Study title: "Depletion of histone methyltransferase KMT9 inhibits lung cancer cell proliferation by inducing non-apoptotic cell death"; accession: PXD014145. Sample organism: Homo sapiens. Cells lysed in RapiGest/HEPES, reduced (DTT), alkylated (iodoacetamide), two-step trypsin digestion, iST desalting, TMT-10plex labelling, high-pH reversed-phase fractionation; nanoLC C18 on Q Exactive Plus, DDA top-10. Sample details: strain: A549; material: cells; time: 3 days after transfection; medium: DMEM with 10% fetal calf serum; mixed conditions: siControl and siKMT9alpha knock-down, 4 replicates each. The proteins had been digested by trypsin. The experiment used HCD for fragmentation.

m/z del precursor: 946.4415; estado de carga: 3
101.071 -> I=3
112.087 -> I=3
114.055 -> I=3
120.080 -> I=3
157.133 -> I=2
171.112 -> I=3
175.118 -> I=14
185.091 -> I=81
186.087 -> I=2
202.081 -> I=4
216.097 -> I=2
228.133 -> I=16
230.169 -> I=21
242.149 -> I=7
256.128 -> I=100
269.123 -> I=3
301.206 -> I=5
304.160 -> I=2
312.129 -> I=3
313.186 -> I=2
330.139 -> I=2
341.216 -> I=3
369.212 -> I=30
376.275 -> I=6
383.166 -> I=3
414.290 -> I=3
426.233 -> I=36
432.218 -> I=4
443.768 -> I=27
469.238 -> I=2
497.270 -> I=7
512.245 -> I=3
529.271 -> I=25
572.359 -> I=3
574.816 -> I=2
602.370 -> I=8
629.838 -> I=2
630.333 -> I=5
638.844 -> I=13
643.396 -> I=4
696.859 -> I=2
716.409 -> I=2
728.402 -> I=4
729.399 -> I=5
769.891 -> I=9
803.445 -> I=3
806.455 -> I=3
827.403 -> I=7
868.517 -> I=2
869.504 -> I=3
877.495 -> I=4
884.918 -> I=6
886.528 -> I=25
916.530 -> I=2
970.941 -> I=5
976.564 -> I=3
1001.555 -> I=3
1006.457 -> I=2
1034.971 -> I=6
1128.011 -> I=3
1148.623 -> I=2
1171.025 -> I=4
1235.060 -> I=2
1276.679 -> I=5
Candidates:
  (ac)-AAALGASGGAGAGDDDFDQFDK(tmt)PGAER: high, 99%
Explained intensity: 87%; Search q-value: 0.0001; Organism: Homo sapiens; Neutral mass: 2836.303 Da
Assignments: 175.118 -> y1 +R, 304.160 -> y2 +E, 432.218 -> y4 +GA, 529.271 -> y5 +P, 886.528 -> y6 +K(tmt), 443.768 -> y6++, 1001.555 -> y7 +D, 1148.623 -> y8 +F, 574.816 -> y8++, 1276.679 -> y9 +Q, 638.844 -> y9++, 769.891 -> y11++ +FD, 827.403 -> y12++ +D, 884.918 -> y13++ +D, 970.941 -> y15++ +GD, 1006.457 -> y16++ +A, 1034.971 -> y17++ +G, 1171.025 -> y21++, 1235.060 -> y23++ +GA, 114.055 -> b1 +(ac)-A, 185.091 -> b2 +A, 256.128 -> b3 +A, 369.212 -> b4 +L, 426.233 -> b5 +G, 497.270 -> b6 +A, 512.245 -> y5-NH3, 868.517 -> y6-H2O, 869.504 -> y6-NH3, 629.838 -> y9-H2O++, 630.333 -> y9-NH3++, 228.133 -> a3, 341.216 -> a4, 171.112 -> int LG, 186.087 -> int GGA, 202.081 -> int SGG, 216.097 -> int GAS, 242.149 -> int ALG, 313.186 -> int AALG, 101.071 -> immonium Q, 112.087 -> immonium R-NH3, 120.080 -> immonium F, 230.169 -> tag ion